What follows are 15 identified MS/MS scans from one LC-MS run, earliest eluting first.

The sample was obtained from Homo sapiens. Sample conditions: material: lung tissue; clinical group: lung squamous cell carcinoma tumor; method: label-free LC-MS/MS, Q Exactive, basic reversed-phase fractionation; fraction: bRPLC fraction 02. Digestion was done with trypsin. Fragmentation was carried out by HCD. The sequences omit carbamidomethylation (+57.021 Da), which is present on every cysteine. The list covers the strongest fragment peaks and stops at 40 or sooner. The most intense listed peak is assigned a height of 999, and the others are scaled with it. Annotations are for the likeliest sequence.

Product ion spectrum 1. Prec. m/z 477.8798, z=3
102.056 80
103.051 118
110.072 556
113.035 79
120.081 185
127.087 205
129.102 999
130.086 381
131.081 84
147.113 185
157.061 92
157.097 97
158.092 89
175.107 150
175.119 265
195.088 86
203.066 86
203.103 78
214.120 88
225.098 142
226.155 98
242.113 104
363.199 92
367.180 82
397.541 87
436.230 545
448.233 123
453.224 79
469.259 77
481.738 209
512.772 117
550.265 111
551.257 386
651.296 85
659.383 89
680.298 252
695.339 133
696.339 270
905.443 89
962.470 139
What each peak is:
102.056: immonium E
103.051: a1
110.072: immonium H
120.081: immonium F
158.092: y1-17
175.119: y1
195.088: HG internal
203.066: DS internal
225.098: SH internal
226.155: PK internal
367.180: y10^3
436.230: y4
453.224: y8^2
481.738: y9^2
550.265: y10^2
551.257: y5
651.296: y12^2
680.298: y6
905.443: y8
962.470: y9
Proposed peptides:
- [Carbamyl]-SDSHGPKEDGGFR: 0.99
Mass error: +0.1 ppm
Matched intensity: 51%
Cleavages seen: 8 of 12
From protein: Cytoskeleton-associated protein 4 (CKAP4, Q07065)
Location: 382-394

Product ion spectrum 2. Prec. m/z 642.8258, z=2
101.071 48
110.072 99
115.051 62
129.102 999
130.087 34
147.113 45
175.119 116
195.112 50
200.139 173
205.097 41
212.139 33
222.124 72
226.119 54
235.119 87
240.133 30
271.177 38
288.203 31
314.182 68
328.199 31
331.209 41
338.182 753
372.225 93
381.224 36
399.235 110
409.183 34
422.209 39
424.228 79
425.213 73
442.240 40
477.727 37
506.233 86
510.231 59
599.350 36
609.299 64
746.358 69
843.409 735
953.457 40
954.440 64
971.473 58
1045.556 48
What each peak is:
101.071: immonium Q
110.072: immonium H
115.051: b1
175.119: y1
200.139: AK internal
226.119: QP internal
235.119: PH internal
314.182: b3
328.199: AKQ internal
338.182: y2
409.183: HVGD internal
422.209: y7^2
424.228: b4-18
425.213: b4-17
442.240: b4
477.727: y8-17^2
506.233: PHVGD internal
510.231: y4
609.299: y5
746.358: y6
843.409: y7
953.457: y8-18
954.440: y8-17
971.473: y8
Proposed peptides:
- [Carbamyl]-AAKQPHVGDYR: 0.99
Mass error: -0.0 ppm
Matched intensity: 63%
Cleavages seen: 8 of 10
From protein: Proteasome activator complex subunit 1 (PSME1, Q06323)
Location: 188-198

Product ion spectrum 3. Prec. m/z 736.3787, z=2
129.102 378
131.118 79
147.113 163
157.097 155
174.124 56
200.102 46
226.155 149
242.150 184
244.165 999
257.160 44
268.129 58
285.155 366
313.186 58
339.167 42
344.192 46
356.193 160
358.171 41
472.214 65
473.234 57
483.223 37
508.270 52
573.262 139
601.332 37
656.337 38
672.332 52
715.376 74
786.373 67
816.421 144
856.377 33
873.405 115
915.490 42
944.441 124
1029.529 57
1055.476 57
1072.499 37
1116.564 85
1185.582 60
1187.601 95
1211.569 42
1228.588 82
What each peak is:
129.102: a1
147.113: y1
157.097: b1
200.102: QA internal
226.155: y2-18
244.165: y2
257.160: a2
268.129: b2-17
285.155: b2
339.167: b3-17
344.192: TNK internal
356.193: b3
358.171: KND internal
472.214: NKND internal
473.234: y4
601.332: y5
656.337: b6
715.376: y6
816.421: y7
915.490: y8
1029.529: y9
1116.564: y10
1187.601: y11
1211.569: b11-17
1228.588: b11
Proposed peptides:
- [Carbamyl]-LQASNVTNKNDPK: 0.99
Mass error: +0.1 ppm
Matched intensity: 75%
Cleavages seen: 11 of 12
From protein: RNA-binding protein Raly (RALY, Q9UKM9)
Location: 5-17

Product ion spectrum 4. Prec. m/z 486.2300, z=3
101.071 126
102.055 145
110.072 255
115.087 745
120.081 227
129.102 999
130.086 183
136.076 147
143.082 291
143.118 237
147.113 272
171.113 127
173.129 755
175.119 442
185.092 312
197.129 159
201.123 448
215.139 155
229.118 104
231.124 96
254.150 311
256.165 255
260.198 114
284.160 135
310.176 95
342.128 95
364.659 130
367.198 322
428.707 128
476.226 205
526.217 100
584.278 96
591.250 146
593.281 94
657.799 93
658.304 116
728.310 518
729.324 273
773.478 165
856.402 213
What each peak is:
102.055: immonium E
110.072: immonium H
115.087: a1
143.082: b1
175.119: y1
364.659: y5^2
428.707: y6^2
476.226: y3
584.278: b9^2
591.250: y4
593.281: y9^2
728.310: y5
856.402: y6
Proposed peptides:
- [Carbamyl]-VEETVKHDWDR: 0.99
Mass error: -4.2 ppm
Matched intensity: 35%
Cleavages seen: 8 of 10
From protein: Thioredoxin reductase 1, cytoplasmic (TXNRD1, Q16881)
Location: 240-250

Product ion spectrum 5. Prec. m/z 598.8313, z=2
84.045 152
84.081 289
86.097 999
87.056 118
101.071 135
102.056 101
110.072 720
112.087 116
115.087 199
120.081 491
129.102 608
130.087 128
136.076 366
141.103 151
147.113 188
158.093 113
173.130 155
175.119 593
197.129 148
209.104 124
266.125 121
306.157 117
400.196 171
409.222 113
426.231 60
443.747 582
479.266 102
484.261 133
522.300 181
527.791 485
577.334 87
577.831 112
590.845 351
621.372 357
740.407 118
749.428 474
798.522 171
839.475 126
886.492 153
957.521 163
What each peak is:
84.045: immonium Q-17
86.097: immonium L/I
101.071: immonium Q
110.072: immonium H
112.087: immonium R-17
115.087: a1
120.081: immonium F
158.093: y1-17
175.119: y1
209.104: AH internal
266.125: HQ internal
306.157: PAH internal
409.222: y3
443.747: y7^2
479.266: y8^2
522.300: y4
527.791: y9^2
621.372: y5
749.428: y6
886.492: y7
957.521: y8
Proposed peptides:
- [Carbamyl]-VPAHQVLFSR: 0.99
Mass error: +1.5 ppm
Matched intensity: 64%
Cleavages seen: 8 of 9
From protein: Dysferlin (DYSF, O75923)
Location: 809-818

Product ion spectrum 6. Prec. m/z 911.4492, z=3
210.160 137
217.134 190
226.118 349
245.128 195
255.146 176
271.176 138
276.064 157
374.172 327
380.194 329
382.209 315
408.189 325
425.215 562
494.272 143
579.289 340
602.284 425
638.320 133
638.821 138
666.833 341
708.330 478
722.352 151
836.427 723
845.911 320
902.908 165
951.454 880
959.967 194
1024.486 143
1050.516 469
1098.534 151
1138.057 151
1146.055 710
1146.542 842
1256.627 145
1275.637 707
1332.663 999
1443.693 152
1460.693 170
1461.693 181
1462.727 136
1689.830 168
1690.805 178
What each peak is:
217.134: PF-28 internal
226.118: y3^2
245.128: PF internal
271.176: b2
374.172: PFE internal
382.209: GPQV internal
425.215: b4-17
579.289: y4
602.284: PFELD internal
638.320: y10^2
638.821: y10^2 isotope
666.833: y11^2
708.330: y5
722.352: y12-17^2
836.427: y6
951.454: y7
1050.516: y8
1146.055: y19^2
1275.637: y10
1332.663: y11
1443.693: y12-17
1460.693: y12
1461.693: y12 isotope
1689.830: y14
Proposed peptides:
- [Carbamyl]-KVGNPFELDTQQGPQVDKEQFER: 0.99
Mass error: +2.0 ppm
Matched intensity: 71%
Cleavages seen: 12 of 22
From protein: Aldehyde dehydrogenase X, mitochondrial (ALDH1B1, P30837)
Location: 347-369

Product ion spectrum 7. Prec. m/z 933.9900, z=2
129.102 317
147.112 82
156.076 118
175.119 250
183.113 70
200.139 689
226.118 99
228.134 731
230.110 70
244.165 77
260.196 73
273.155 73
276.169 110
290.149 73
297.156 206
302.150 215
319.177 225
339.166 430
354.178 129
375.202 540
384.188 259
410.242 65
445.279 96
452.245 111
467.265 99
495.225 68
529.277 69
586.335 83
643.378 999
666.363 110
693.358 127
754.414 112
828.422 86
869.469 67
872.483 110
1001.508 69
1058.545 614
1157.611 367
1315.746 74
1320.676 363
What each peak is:
129.102: y1-18
147.112: y1
260.196: y2
384.188: QPTG internal
445.279: y4
529.277: b4-17
643.378: y6
754.414: y7-17
872.483: y8
1058.545: y10
1157.611: y11
Proposed peptides:
- [Carbamyl]-NLFKYVGETQPTGQIK isolated at M+1: 0.90
Matched intensity: 36%
Cleavages seen: 7 of 15
From protein: Deoxynucleoside triphosphate triphosphohydrolase SAMHD1 (SAMHD1, Q9Y3Z3)
Location: 452-467

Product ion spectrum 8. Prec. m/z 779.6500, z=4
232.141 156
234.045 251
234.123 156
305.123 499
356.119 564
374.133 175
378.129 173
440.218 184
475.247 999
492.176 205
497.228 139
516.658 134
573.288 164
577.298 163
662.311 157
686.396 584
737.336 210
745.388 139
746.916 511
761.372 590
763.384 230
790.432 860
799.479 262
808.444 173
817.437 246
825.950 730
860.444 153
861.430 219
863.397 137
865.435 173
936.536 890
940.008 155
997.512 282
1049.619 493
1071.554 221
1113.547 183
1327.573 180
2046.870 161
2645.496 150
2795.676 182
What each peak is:
378.129: FDD internal
492.176: NFDD internal
686.396: y6
746.916: y13^2
761.372: b7
790.432: y14^2
799.479: y7
817.437: y15-17^2
825.950: y15^2
860.444: b8
936.536: y8
940.008: y17^2
997.512: y18^2
1049.619: y9
Proposed peptides:
- TSKETDVVNFDDIASSENLLHLTANRPK isolated at M+1: 0.90
Matched intensity: 50%
Cleavages seen: 11 of 27
From protein: CD2-associated protein (CD2AP, Q9Y5K6)
Location: 468-495

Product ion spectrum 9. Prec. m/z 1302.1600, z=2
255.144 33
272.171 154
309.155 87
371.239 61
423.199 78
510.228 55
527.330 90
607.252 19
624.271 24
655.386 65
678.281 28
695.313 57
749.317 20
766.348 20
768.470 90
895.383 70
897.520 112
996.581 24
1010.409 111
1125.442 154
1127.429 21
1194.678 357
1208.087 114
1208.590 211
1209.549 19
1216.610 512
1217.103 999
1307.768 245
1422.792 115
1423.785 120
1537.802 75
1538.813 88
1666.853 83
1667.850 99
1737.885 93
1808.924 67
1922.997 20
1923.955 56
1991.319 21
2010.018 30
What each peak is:
255.144: y2-17
272.171: y2
309.155: PPN internal
371.239: y3
423.199: PPNN internal
510.228: PPNNS internal
527.330: y5
624.271: PPNNSN internal
655.386: y6
768.470: y7
897.520: y8
996.581: y9
1194.678: y11
1208.087: y23-17^2
1208.590: y23-17^2 isotope
1216.610: y23^2
1217.103: y23^2 isotope
1307.768: y12
1422.792: y13
1423.785: y13 isotope
1537.802: y14
1538.813: y14 isotope
1666.853: y15
1667.850: y15 isotope
1737.885: y16
1808.924: y17
1922.997: y18
2010.018: y19
Proposed peptides:
- AVPPNNSNAAEDDLPTVELQGVVPR isolated at M+1: 0.90
Matched intensity: 87%
Cleavages seen: 17 of 24
From protein: Coagulation factor XIII A chain (F13A1, P00488)
Location: 14-38

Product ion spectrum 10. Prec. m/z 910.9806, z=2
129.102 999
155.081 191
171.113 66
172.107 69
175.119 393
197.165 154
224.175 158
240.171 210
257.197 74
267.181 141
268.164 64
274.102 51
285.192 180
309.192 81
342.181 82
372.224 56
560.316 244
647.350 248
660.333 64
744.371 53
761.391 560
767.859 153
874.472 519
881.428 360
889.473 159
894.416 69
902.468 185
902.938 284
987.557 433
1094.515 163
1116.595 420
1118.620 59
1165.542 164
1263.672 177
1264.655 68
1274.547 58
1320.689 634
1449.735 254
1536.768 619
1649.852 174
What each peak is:
172.107: b1
175.119: y1
257.197: a2
267.181: b2-18
268.164: b2-17
274.102: SEG internal
285.192: b2
372.224: b3
560.316: y5
647.350: y6
744.371: y7-17
761.391: y7
874.472: y8
902.468: p-17^2
987.557: y9
1116.595: y10
1263.672: y11
1320.689: y12
1449.735: y13
1536.768: y14
1649.852: y15
Proposed peptides:
- [Carbamyl]-KISEGFELLNSGQSIR: 0.99
Mass error: +2.1 ppm
Matched intensity: 61%
Cleavages seen: 12 of 15
From protein: All-trans-retinol dehydrogenase [NAD(+)] ADH7 (ADH7, P40394)
Location: 366-381

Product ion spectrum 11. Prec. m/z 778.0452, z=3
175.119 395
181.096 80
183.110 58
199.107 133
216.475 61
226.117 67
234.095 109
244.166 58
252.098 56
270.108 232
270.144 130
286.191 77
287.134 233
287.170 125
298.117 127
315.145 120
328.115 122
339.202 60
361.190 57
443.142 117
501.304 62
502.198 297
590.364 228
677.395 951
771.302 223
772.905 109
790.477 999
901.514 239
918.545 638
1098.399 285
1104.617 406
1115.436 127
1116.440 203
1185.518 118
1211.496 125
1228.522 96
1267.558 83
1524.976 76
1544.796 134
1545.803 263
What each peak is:
175.119: y1
181.096: PT-18 internal
199.107: PT internal
270.108: b2-17
286.191: y2-17
287.134: b2
287.170: y5-17^2
315.145: WQ internal
328.115: DPD internal
339.202: y6^2
443.142: DPDD internal
502.198: PTGMD internal
590.364: y5
677.395: y6
771.302: b7-17
772.905: y13^2
790.477: y7
901.514: y8-17
918.545: y8
1098.399: b10-17
1104.617: y9
1115.436: b10
1211.496: b11-17
1228.522: b11
1544.796: y13
Proposed peptides:
- [Carbamyl]-KDPTGMDPDDIWQLSSSLKR: 0.90
Mass error: -1.2 ppm
Matched intensity: 81%
Cleavages seen: 9 of 19
From protein: Signal peptidase complex subunit 2 (SPCS2, Q15005)
Location: 146-165

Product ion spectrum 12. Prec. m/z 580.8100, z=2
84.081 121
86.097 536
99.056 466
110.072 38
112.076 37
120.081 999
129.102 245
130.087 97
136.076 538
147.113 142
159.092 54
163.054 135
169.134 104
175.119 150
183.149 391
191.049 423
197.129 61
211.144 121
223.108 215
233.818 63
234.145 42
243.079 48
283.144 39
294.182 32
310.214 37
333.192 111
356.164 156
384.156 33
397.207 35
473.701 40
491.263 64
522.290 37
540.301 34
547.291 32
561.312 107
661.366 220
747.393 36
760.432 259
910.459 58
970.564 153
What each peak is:
84.081: immonium K-17
86.097: immonium L/I
129.102: y1-18
130.087: y1-17
147.113: y1
159.092: immonium W
163.054: a1
191.049: b1
310.214: PIV internal
333.192: y2
491.263: y4
661.366: y6
760.432: y7
970.564: y9
Proposed peptides:
- [Carbamyl]-M[Oxidation]PIVGLGTWK: 0.99
Mass error: -0.4 ppm
Matched intensity: 40%
Cleavages seen: 6 of 9
From protein: Aldo-keto reductase family 1 member B10 (AKR1B10, O60218)
Location: 13-22

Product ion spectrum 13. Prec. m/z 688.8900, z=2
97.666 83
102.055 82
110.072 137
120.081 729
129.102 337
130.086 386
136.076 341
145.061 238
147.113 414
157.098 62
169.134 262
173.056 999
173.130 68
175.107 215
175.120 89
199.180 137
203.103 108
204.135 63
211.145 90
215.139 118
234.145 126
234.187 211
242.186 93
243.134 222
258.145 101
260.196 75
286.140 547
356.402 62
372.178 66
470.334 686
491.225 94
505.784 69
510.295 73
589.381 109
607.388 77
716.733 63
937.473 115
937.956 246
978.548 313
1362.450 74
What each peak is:
102.055: immonium E
110.072: immonium H
129.102: y1-18
130.086: y1-17
145.061: a1
147.113: y1
173.056: b1
211.145: PI internal
215.139: IE-28 internal
242.186: y2-18
243.134: IE internal
258.145: a2
260.196: y2
286.140: b2
372.178: IEE internal
470.334: y4
607.388: y5
978.548: y8
Proposed peptides:
- [Carbamyl]-ELIEELHPIIK: 0.99
Mass error: -4.1 ppm
Matched intensity: 59%
Cleavages seen: 7 of 10
From protein: Protein furry homolog-like (FRYL, O94915)
Location: 950-960

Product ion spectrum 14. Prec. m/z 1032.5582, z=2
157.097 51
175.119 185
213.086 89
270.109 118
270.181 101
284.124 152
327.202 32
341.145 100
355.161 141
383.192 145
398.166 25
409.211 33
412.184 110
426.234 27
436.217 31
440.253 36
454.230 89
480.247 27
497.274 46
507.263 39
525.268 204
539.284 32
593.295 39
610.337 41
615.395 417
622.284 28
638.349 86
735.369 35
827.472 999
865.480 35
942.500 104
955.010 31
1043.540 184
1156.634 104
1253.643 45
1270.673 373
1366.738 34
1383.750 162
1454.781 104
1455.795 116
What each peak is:
157.097: b1
175.119: y1
213.086: PD internal
270.109: GPD internal
270.181: b2
284.124: PDA internal
327.202: b3
341.145: GPDA internal
355.161: PDAA internal
383.192: LGPD internal
454.230: PDGAL internal
525.268: PDGALA internal
539.284: b5
615.395: y6
827.472: y8
942.500: y9
1043.540: y10
1156.634: y11
1253.643: y12-17
1270.673: y12
1366.738: y13-17
1383.750: y13
1454.781: y14
1455.795: y14 isotope
Proposed peptides:
- [Carbamyl]-LLGPDAAINLTDPDGALAKR: 0.99
Mass error: +0.4 ppm
Matched intensity: 86%
Cleavages seen: 13 of 19
From protein: Dynactin subunit 2 (DCTN2, Q13561)
Location: 157-176

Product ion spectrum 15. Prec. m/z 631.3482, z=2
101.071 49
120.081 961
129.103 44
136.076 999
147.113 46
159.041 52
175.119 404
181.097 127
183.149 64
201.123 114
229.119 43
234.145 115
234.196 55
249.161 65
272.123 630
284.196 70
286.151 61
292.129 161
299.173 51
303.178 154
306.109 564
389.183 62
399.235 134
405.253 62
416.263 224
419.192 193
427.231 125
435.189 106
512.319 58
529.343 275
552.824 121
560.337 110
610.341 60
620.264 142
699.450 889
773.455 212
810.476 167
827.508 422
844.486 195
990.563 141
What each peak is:
101.071: immonium Q
136.076: immonium Y
159.041: b1
175.119: y1
272.123: b2
284.196: GLL internal
286.151: y2-17
292.129: YQ internal
299.173: QGL internal
303.178: y2
399.235: y3-17
416.263: y3
435.189: b3
512.319: y4-17
529.343: y4
620.264: b5
699.450: y6
810.476: y7-17
827.508: y7
990.563: y8
Proposed peptides:
- [Carbamyl]-DLYQGLLLQR: 0.99
Mass error: -0.6 ppm
Matched intensity: 61%
Cleavages seen: 9 of 9
From protein: E3 ubiquitin-protein ligase RNF213 (RNF213, Q63HN8)
Location: 2349-2358